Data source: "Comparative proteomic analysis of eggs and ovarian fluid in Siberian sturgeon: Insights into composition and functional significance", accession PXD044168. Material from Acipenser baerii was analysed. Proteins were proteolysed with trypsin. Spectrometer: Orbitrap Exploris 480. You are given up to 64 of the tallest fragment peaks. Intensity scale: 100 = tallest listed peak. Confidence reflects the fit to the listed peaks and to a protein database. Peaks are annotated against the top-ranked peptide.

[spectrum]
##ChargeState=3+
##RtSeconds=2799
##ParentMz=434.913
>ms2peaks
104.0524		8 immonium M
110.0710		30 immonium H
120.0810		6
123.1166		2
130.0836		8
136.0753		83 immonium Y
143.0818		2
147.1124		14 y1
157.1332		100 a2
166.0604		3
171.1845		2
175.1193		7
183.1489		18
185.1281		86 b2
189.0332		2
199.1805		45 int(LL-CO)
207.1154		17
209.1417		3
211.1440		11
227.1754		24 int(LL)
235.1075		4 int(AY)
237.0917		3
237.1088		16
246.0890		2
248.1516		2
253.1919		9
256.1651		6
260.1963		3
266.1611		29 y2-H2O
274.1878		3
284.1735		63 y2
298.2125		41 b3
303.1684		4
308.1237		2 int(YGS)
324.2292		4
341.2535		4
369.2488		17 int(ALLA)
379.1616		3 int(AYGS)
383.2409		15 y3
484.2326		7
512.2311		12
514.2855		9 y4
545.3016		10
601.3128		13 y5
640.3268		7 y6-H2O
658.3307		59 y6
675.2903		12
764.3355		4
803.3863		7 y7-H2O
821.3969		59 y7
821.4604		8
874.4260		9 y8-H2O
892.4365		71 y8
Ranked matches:
  IALLAYGSMVHK: secure
Modifications: none; Molecular formula: C60H99N15O15S; Theoretical neutral mass: 1301.7166 Da; Backbone bonds with an ion: 10 of 11; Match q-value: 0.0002; Order not fixed by the main ion series: I1-A2